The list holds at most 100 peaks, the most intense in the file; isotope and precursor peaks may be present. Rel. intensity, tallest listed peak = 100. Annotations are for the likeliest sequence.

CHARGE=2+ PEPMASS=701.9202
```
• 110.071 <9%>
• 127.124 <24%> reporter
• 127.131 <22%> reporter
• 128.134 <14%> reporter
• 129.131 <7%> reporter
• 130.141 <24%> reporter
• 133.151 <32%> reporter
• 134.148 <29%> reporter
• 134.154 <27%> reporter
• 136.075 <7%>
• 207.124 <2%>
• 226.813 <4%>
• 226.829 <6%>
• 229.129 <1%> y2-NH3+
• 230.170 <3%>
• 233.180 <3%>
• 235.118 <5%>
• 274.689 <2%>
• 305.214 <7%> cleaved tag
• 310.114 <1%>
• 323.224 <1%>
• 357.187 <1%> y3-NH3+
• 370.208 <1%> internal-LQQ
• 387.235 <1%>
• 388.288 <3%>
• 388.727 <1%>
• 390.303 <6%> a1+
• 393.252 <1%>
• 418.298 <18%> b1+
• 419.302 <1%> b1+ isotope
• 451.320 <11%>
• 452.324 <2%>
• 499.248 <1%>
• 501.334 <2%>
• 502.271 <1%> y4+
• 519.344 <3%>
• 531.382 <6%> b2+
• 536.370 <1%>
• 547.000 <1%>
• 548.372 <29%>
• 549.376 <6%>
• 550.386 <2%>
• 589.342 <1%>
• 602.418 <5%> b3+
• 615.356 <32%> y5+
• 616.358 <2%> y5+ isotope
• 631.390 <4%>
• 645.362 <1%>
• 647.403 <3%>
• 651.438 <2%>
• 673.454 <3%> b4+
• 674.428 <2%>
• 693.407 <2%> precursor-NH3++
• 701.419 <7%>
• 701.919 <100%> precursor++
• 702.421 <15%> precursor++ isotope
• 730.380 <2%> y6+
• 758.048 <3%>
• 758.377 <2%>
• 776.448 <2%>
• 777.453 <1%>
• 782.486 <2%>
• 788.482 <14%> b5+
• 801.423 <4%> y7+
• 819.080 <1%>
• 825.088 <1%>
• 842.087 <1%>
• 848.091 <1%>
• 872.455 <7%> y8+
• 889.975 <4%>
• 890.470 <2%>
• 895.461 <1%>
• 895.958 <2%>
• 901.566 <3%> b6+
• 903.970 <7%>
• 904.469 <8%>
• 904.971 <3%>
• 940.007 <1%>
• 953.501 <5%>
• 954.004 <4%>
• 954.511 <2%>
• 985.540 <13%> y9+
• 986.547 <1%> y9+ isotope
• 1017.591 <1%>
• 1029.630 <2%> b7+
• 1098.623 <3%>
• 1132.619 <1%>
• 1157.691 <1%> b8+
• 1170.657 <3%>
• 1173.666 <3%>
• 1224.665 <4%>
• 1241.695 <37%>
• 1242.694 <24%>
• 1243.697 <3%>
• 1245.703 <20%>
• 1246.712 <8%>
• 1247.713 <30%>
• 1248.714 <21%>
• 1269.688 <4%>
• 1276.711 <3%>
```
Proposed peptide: [+304.2071]-LLAADLQQAR (prob. 0.99)
PTMs: a TMTpro tag on the N-terminus
Elemental formula: C55[13C]7H108N16[15N]2O18
Monoisotopic mass: 1401.8265 Da
Matched intensity: 55%
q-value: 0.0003
Order taken from the database: A9-R10

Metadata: The sample was digested using trypsin. Data acquired on Orbitrap Fusion Lumos.